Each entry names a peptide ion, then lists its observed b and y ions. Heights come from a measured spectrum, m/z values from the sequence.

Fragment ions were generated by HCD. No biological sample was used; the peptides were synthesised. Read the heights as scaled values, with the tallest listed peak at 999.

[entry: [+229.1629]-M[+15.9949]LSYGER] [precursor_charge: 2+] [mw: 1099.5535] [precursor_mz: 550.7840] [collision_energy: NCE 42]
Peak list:
	mz:175.1190; ab:999; label:y1
	mz:304.1616; ab:30; label:y2
	mz:361.1830; ab:60; label:y3
	mz:377.2056; ab:80; label:b1
	mz:490.2897; ab:40; label:b2
	mz:524.2463; ab:220; label:y4
	mz:577.3217; ab:50; label:b3
	mz:611.2784; ab:210; label:y5
	mz:724.3624; ab:250; label:y6
	mz:797.4065; ab:20; label:b5

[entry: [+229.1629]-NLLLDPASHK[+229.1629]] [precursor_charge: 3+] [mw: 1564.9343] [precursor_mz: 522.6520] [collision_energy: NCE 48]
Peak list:
	mz:257.1710; ab:460; label:y2++
	mz:300.6870; ab:160; label:y3++
	mz:336.2055; ab:70; label:y4++
	mz:344.2131; ab:809; label:b1
	mz:376.2757; ab:999; label:y1
	mz:384.7319; ab:40; label:y5++
	mz:442.2454; ab:10; label:y6++
	mz:457.2972; ab:949; label:b2
	mz:513.3347; ab:230; label:y2
	mz:570.3813; ab:519; label:b3
	mz:600.3667; ab:200; label:y3
	mz:671.4038; ab:80; label:y4
	mz:683.4653; ab:90; label:b4
	mz:768.4565; ab:40; label:y5
	mz:798.4922; ab:290; label:b5

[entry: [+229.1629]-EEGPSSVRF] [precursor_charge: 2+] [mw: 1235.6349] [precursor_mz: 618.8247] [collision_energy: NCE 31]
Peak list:
	mz:166.0863; ab:71; label:y1
	mz:359.2128; ab:428; label:b1
	mz:488.2554; ab:642; label:b2
	mz:536.2852; ab:999; label:b8++
	mz:692.3726; ab:143; label:y6
	mz:729.3616; ab:285; label:b5
	mz:749.3940; ab:714; label:y7
	mz:816.3937; ab:642; label:b6
	mz:878.4366; ab:428; label:y8
	mz:915.4621; ab:357; label:b7

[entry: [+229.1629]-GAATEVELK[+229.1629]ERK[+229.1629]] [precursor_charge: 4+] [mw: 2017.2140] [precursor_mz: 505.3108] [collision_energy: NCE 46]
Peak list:
	mz:266.6920; ab:180; label:y2++
	mz:287.1917; ab:160; label:b1
	mz:331.2133; ab:40; label:y3++
	mz:358.2288; ab:649; label:b2
	mz:376.2757; ab:639; label:y1
	mz:377.9253; ab:250; label:y5+++
	mz:429.2659; ab:849; label:b3
	mz:453.9623; ab:240; label:y7+++
	mz:496.9765; ab:40; label:y8+++
	mz:509.8423; ab:70; label:y4++
	mz:530.3136; ab:589; label:b4
	mz:530.6591; ab:40; label:y9+++
	mz:532.3768; ab:90; label:y2
	mz:548.3224; ab:50; label:b11+++
	mz:566.3843; ab:130; label:y5++
	mz:578.0172; ab:80; label:y11+++
	mz:630.9056; ab:200; label:y6++
	mz:659.3562; ab:999; label:b5
	mz:679.4082; ab:60; label:b9++
	mz:680.4398; ab:160; label:y7++
	mz:743.9295; ab:140; label:b10++
	mz:744.9611; ab:210; label:y8++
	mz:758.4246; ab:230; label:b6
	mz:795.4850; ab:140; label:y9++
	mz:831.0035; ab:100; label:y10++
	mz:887.4672; ab:230; label:b7

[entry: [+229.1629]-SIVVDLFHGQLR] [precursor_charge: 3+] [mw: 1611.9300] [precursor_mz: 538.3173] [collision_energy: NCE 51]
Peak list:
	mz:175.1190; ab:364; label:y1
	mz:288.2030; ab:73; label:y2
	mz:305.6746; ab:135; label:y5++
	mz:317.2022; ab:759; label:b1
	mz:416.2616; ab:42; label:y3
	mz:430.2863; ab:999; label:b2
	mz:473.2831; ab:603; label:y4
	mz:529.3547; ab:801; label:b3
	mz:610.3420; ab:208; label:y5
	mz:628.4232; ab:166; label:b4
	mz:743.4501; ab:656; label:b5
	mz:757.4104; ab:62; label:y6
	mz:856.5341; ab:21; label:b6
	mz:870.4944; ab:31; label:y7
	mz:985.5214; ab:10; label:y8

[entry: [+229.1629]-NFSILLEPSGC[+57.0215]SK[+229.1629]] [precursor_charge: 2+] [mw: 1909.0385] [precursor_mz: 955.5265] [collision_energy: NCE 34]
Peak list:
	mz:344.2131; ab:210; label:b1
	mz:376.2757; ab:120; label:y1
	mz:491.2816; ab:180; label:b2
	mz:578.3136; ab:320; label:b3
	mz:623.3384; ab:40; label:y3
	mz:680.3599; ab:80; label:y4
	mz:691.3976; ab:360; label:b4
	mz:767.3919; ab:50; label:y5
	mz:804.4817; ab:420; label:b5
	mz:864.4446; ab:999; label:y6
	mz:917.5658; ab:290; label:b6
	mz:993.4872; ab:240; label:y7
	mz:1046.6084; ab:420; label:b7
	mz:1106.5713; ab:200; label:y8
	mz:1219.6554; ab:200; label:y9
	mz:1332.7395; ab:40; label:y10
	mz:1419.7715; ab:60; label:y11
	mz:1566.8398; ab:20; label:y12

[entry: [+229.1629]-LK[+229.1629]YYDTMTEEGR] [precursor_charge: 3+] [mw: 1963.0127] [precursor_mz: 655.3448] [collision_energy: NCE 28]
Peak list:
	mz:175.1190; ab:320; label:y1
	mz:232.1404; ab:549; label:y2
	mz:343.2543; ab:140; label:b1
	mz:350.7597; ab:200; label:b2++
	mz:361.1830; ab:290; label:y3
	mz:432.2914; ab:180; label:b3++
	mz:490.2256; ab:40; label:y4
	mz:513.8231; ab:120; label:b4++
	mz:571.3365; ab:999; label:b5++
	mz:591.2733; ab:80; label:y5
	mz:621.8604; ab:370; label:b6++
	mz:687.3806; ab:220; label:b7++
	mz:722.3138; ab:80; label:y6
	mz:737.9044; ab:200; label:b8++
	mz:802.4257; ab:290; label:b9++
	mz:811.3901; ab:220; label:y11++
	mz:823.3615; ab:599; label:y7
	mz:866.9470; ab:240; label:b10++
	mz:895.4578; ab:230; label:b11++
	mz:938.3884; ab:160; label:y8
	mz:1101.4517; ab:130; label:y9
	mz:1264.5150; ab:140; label:y10

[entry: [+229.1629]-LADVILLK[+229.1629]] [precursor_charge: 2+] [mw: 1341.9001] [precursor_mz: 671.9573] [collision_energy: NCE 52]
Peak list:
	mz:343.2543; ab:250; label:b1
	mz:376.2757; ab:170; label:y1
	mz:414.2914; ab:130; label:b2
	mz:489.3598; ab:90; label:y2
	mz:529.3184; ab:999; label:b3
	mz:602.4438; ab:40; label:y3
	mz:628.3867; ab:210; label:b4
	mz:715.5280; ab:10; label:y4
	mz:741.4708; ab:70; label:b5

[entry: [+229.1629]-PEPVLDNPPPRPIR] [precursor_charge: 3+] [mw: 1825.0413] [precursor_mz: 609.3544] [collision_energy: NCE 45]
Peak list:
	mz:175.1190; ab:849; label:y1
	mz:271.1821; ab:40; label:y4++
	mz:288.2030; ab:20; label:y2
	mz:319.7085; ab:40; label:y5++
	mz:327.2230; ab:30; label:b1
	mz:368.2348; ab:340; label:y6++
	mz:385.2558; ab:260; label:y3
	mz:416.7612; ab:290; label:y7++
	mz:456.2656; ab:999; label:b2
	mz:473.7827; ab:230; label:y8++
	mz:553.3184; ab:250; label:b3
	mz:638.4097; ab:90; label:y5
	mz:652.3867; ab:539; label:b4
	mz:685.8988; ab:80; label:y12++
	mz:735.4624; ab:210; label:y6
	mz:765.4708; ab:90; label:b5
	mz:826.4721; ab:170; label:b13++
	mz:832.5152; ab:160; label:y7
	mz:880.4977; ab:390; label:b6
	mz:946.5581; ab:100; label:y8
	mz:994.5406; ab:130; label:b7
	mz:1061.5851; ab:60; label:y9
	mz:1499.8329; ab:30; label:y13

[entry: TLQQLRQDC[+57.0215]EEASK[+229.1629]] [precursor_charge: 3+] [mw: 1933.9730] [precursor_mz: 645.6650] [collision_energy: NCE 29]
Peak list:
	mz:215.1390; ab:232; label:b2
	mz:343.1976; ab:70; label:b3
	mz:376.2757; ab:511; label:y1
	mz:463.3078; ab:859; label:y2
	mz:471.2562; ab:70; label:b4
	mz:534.3448; ab:790; label:y3
	mz:572.2824; ab:93; label:b9++
	mz:636.8037; ab:209; label:b10++
	mz:663.3875; ab:349; label:y4
	mz:676.3273; ab:465; label:y9++
	mz:701.3250; ab:70; label:b11++
	mz:732.8693; ab:325; label:y10++
	mz:740.4413; ab:70; label:b6
	mz:792.4301; ab:70; label:y5
	mz:796.8986; ab:651; label:y11++
	mz:860.9279; ab:999; label:y12++
	mz:983.5269; ab:70; label:b8